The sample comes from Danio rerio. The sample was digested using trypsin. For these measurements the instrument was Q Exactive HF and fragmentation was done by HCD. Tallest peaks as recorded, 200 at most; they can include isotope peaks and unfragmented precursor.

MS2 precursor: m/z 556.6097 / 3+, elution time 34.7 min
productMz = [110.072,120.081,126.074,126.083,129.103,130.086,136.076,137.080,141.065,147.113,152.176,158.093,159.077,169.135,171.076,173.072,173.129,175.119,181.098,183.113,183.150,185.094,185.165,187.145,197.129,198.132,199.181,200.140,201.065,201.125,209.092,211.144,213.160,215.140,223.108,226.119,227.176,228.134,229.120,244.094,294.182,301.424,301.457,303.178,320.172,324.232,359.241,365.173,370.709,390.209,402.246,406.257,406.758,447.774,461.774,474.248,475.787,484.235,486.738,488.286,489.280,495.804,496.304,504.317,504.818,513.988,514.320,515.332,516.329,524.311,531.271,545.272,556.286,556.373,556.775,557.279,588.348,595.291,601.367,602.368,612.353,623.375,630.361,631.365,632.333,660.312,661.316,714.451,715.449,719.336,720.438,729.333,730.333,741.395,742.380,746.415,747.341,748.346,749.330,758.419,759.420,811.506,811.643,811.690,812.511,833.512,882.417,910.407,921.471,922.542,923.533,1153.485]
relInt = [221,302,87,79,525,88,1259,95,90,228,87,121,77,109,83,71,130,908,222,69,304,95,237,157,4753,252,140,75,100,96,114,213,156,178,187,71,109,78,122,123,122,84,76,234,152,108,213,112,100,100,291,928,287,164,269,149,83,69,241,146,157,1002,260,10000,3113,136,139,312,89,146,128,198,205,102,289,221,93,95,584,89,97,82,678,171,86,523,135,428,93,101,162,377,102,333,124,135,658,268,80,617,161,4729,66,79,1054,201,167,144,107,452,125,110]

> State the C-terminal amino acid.
R, arginine.

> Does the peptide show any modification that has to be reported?
None.

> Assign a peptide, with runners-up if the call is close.
RYPGGESYQDLVQR
Reliability: 0.99

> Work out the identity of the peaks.
136.076 is Y immonium | 137.080 is Y immonium+i | 158.093 is y1-NH3 | 175.119 is y1 | 303.178 is y2 | 320.172 is b2 | 365.173 is b7-H2O(2+) | 370.709 is y6-H2O(2+) | 402.246 is y3 | 474.248 is b4 | 515.332 is y4 | 531.271 is b5 | 612.353 is y5-H2O | 630.361 is y5 | 631.365 is y5+i | 660.312 is b6 | 661.316 is b6+i | 729.333 is b7-H2O | 730.333 is b7-H2O+i | 741.395 is y6-NH3 | 747.341 is b7 | 748.346 is b7+i | 758.419 is y6 | 759.420 is y6+i | 882.417 is a8 | 910.407 is b8 | 921.471 is y7 | 1153.485 is b10

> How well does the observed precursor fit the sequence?
Referenced to the computed m/z of 556.6094, the error is +0.6 ppm.

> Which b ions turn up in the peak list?
b2, b4, b5, b6, b7, b8 and b10.

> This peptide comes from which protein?
6-phosphofructo-2-kinase/fructose-2,6-bisphosphatase 2 (pfkfb2b, A0A8M2B1V7), residues 361 to 374 (not unique: other genes encoding it, 1).

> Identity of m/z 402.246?
Ion y3 is the peak at m/z 402.246: the last 3 residues (VQR), charge 1+.